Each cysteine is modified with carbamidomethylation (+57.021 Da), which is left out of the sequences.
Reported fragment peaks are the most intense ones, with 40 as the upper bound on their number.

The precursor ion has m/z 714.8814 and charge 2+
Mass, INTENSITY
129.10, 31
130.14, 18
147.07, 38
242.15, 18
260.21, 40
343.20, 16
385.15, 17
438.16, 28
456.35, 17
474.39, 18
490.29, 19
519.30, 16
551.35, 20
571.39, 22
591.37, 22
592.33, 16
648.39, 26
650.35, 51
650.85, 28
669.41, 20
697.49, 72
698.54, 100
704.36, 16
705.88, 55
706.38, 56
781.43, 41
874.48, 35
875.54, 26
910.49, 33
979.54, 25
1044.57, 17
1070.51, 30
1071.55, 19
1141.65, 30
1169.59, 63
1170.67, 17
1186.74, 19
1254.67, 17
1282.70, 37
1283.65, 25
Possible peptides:
1) EVRPALDECVLK: confident
Elemental formula: C61H105N17O20S | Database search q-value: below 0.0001 | Source protein: Adenosylhomocysteinase (Nmar_0964, A9A2E9) | Order not fixed by the main ion series: V2-R3, A5-D7
Peaks accounted for:
  129.10 y1-H2O
  147.07 y1
  242.15 y2-H2O
  260.21 y2
  385.15 b3
  474.39 y8++
  519.30 y4
  648.39 y5
  650.35 y11++
  705.88 parent-H2O++
  781.43 b7
  910.49 b8
  1044.57 y9
  1070.51 b9
  1071.55 b9 13C
  1169.59 b10
  1170.67 b10 13C
  1254.67 a11
  1282.70 b11
  1283.65 b11 13C

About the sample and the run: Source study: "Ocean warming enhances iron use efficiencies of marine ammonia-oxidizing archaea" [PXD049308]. Sample organism: Nitrosopumilus maritimus SCM1. The sample: strain: SCM1; material: whole cells; medium: trace metal clean medium with 1 mM ammonia. Proteins were cut into peptides with trypsin. MS instrument: Orbitrap Fusion. The fragment scans are low resolution (about ±0.5 m/z).